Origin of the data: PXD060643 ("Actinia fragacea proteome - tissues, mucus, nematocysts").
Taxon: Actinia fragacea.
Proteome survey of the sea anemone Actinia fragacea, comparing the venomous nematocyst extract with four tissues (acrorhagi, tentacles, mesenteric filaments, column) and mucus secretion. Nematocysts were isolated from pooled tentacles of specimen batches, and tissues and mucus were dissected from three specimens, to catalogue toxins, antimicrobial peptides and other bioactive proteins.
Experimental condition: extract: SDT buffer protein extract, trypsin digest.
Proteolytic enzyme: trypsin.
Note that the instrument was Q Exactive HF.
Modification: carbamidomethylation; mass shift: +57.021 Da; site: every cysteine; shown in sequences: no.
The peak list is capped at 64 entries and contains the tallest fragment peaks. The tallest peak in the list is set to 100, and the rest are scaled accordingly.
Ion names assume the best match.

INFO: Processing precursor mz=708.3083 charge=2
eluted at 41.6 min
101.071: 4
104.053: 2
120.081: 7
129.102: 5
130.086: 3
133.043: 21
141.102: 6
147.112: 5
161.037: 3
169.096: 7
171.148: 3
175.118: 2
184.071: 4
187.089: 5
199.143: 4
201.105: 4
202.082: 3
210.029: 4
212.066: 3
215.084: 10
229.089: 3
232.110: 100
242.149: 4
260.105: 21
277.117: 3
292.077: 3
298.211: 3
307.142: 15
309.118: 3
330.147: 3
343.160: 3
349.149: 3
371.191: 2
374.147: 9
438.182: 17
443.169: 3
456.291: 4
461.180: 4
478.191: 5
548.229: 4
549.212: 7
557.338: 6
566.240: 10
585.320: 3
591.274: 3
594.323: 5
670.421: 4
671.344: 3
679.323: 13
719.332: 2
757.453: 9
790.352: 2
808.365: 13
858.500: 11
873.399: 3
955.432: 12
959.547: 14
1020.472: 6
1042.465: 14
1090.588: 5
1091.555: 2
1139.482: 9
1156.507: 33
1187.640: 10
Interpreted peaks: 147.112 = y1 | 307.142 = y2 | 438.182 = y3 | 566.240 = y4 | 679.323 = y5 | 808.365 = y6 | 955.432 = y7 | 1042.465 = y8 | 1156.507 = y9 | 260.105 = b2 | 374.147 = b3 | 461.180 = b4 | 129.102 = y1-H2O | 130.086 = y1-NH3 | 548.229 = y4-H2O | 549.212 = y4-NH3 | 790.352 = y6-H2O | 1139.482 = y9-NH3 | 443.169 = b4-H2O | 133.043 = a1 | 232.110 = a2 | 184.071 = NS-H2O internal | 202.082 = NS internal | 242.149 = LQ internal | 277.117 = FE internal | 292.077 = MC internal | 349.149 = NSF internal | 371.191 = ELQ internal | 478.191 = NSFE internal | 101.071 = Q immonium | 104.053 = M immonium | 120.081 = F immonium
Interpretation: CVNSFELQMCK (0.99)
Modifications: only the fixed ones
Theoretical neutral mass: 1414.6043 Da
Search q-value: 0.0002
Order taken from the database: C1-V2